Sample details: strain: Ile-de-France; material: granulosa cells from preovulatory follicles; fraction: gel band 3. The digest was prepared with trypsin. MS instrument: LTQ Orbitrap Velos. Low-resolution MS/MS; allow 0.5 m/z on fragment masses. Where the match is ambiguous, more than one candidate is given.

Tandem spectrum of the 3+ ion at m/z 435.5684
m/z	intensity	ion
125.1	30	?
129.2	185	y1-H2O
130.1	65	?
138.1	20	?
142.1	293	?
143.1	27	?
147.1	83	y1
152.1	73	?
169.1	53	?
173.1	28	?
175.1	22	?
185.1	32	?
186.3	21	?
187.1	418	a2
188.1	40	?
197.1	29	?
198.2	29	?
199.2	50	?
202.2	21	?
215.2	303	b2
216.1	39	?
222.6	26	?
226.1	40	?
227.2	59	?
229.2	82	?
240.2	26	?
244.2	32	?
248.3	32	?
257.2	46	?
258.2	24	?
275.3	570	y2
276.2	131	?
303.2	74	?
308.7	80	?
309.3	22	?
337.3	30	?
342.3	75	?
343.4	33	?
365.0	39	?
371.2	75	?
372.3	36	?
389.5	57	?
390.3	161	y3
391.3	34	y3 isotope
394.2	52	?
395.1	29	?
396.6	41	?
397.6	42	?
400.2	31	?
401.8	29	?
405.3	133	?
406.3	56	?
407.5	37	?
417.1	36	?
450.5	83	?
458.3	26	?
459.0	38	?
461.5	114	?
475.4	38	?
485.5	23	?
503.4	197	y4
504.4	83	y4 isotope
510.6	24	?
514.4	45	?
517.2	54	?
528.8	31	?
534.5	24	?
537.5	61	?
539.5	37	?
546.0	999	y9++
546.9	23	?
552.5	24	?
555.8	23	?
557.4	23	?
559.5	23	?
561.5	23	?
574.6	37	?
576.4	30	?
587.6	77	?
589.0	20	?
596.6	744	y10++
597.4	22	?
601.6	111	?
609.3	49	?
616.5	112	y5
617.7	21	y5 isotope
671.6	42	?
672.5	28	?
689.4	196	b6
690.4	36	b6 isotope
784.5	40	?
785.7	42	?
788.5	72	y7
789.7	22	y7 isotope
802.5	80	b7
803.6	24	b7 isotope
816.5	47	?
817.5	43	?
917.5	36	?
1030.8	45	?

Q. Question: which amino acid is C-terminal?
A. That is lysine (K).

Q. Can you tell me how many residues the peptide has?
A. Length: 11 residues.

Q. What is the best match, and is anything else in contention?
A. ITC(pam)QGDLLDKK (90%)